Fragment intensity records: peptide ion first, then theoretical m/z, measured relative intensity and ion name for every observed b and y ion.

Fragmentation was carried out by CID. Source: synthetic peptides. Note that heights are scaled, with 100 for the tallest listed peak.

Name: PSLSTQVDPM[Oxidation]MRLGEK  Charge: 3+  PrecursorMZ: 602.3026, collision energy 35
185.092(3%) <b2> / 276.155(2%) <y2> / 298.176(2%) <b3> /
301.685(1%) <y5++> / 333.177(3%) <y3> / 367.205(2%) <y6++> /
385.208(3%) <b4> / 446.261(2%) <y4> / 486.256(6%) <b5> /
489.249(100%) <y8++> / 546.762(7%) <y9++> / 602.362(1%) <y5> /
614.314(4%) <b6> / 660.326(8%) <y11++> / 680.323(5%) <b12++> /
710.850(9%) <y12++> / 713.383(6%) <b7> / 733.403(4%) <y6> /
736.865(6%) <b13++> / 754.366(41%) <y13++> / 765.376(2%) <b14++> /
810.908(48%) <y14++> / 828.410(27%) <b8> / 854.424(23%) <y15++> /
880.438(1%) <y7> / 925.463(1%) <b9> / 977.491(10%) <y8> /
1092.518(2%) <y9> / 1191.586(1%) <y10> / 1203.538(1%) <b11> /
1319.645(1%) <y11>

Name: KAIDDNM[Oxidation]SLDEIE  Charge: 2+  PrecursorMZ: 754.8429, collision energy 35
261.145(11%) <y2> / 313.223(4%) <b3> / 329.164(1%) <b6++> /
390.187(3%) <y3> / 428.250(5%) <b4> / 446.197(1%) <b8++> /
505.214(8%) <y4> / 543.277(8%) <b5> / 560.253(19%) <b10++> /
618.298(4%) <y5> / 624.774(94%) <b11++> / 657.320(5%) <b6> /
681.316(100%) <b12++> / 705.330(10%) <y6> / 804.356(11%) <b7> /
852.366(3%) <y7> / 891.388(7%) <b8> / 966.408(4%) <y8> /
1004.472(35%) <b9> / 1081.435(2%) <y9> / 1119.499(17%) <b10> /
1196.462(6%) <y10> / 1248.541(60%) <b11> / 1309.546(1%) <y11> /
1361.625(6%) <b12> / 1380.583(1%) <y12>

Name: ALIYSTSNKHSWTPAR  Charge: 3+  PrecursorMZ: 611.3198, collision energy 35
175.119(1%) <y1> / 185.128(3%) <b2> / 246.156(1%) <y2> /
298.213(6%) <b3> / 315.672(1%) <y5++> / 343.209(3%) <y3> /
359.188(1%) <y6++> / 427.717(2%) <y7++> / 444.257(6%) <y4> /
461.276(2%) <b4> / 489.766(1%) <b9++> / 491.764(1%) <y8++> /
548.308(3%) <b5> / 548.786(3%) <y9++> / 558.296(5%) <b10++> /
592.302(10%) <y10++> / 601.812(12%) <b11++> / 630.336(9%) <y5> /
642.826(13%) <y11++> / 649.356(1%) <b6> / 686.342(35%) <y12++> /
694.852(2%) <b12++> / 717.368(11%) <y6> / 736.388(3%) <b7> /
745.375(2%) <b13++> / 767.873(100%) <y13++> / 793.902(1%) <b14++> /
824.416(56%) <y14++> / 829.420(2%) <b15++> / 850.430(1%) <b8> /
854.427(4%) <y7> / 880.958(1%) <y15++> / 978.525(1%) <b9> /
982.522(1%) <y8> / 1096.565(1%) <y9> / 1115.584(1%) <b10> /
1183.597(1%) <y10> / 1202.616(1%) <b11> / 1284.644(1%) <y11>

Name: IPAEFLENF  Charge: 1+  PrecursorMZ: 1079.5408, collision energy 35
409.172(2%) <y3> / 411.224(5%) <b4> / 522.256(6%) <y4> /
558.292(58%) <b5> / 669.324(24%) <y5> / 671.376(46%) <b6> /
798.367(7%) <y6> / 800.419(100%) <b7> / 869.404(8%) <y7> /
914.462(85%) <b8> / 966.457(24%) <y8>